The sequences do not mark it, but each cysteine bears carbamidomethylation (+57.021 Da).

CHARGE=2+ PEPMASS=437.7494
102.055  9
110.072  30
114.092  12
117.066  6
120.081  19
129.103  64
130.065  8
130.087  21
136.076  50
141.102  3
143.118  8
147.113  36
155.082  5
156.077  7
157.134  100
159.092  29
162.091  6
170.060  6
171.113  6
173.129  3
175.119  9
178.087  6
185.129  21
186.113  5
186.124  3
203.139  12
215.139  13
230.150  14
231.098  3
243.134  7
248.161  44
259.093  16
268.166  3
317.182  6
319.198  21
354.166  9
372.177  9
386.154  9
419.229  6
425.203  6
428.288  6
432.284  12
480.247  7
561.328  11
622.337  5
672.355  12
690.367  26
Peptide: ALEELATK
Chance of being right: 99%
Modifications: none; Molecular formula: C38H67N9O14; Monoisotopic mass: 873.4807 Da; Share of listed intensity explained: 62%; Cleavages seen: 6 of 7; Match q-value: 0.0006; Protein's organism: Equus caballus; Neutral mass: 873.484 Da; Residues the ladder does not order: A1-L2
Peak assignments: 157.134 -> a2; 129.103 -> y1-H2O; 248.161 -> y2; 147.113 -> y1; 690.367 -> y6; 185.129 -> b2; 130.087 -> y1-NH3; 319.198 -> y3; 259.093 -> internal-EE; 230.150 -> y2-H2O; 215.139 -> internal-LE-CO; 432.284 -> y4; 672.355 -> y6-H2O; 561.328 -> y5; 354.166 -> internal-LEE-H2O; 102.055 -> imm E; 372.177 -> internal-LEE; 243.134 -> internal-LE; 425.203 -> b4-H2O; 231.098 -> internal-EE-CO

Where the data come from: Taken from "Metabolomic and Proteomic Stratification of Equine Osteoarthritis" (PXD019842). Species: Equus caballus. The sample: material: synovial fluid; extract: ProteoMiner depleted. Proteolytic enzyme: trypsin. Source instrument: Q Exactive.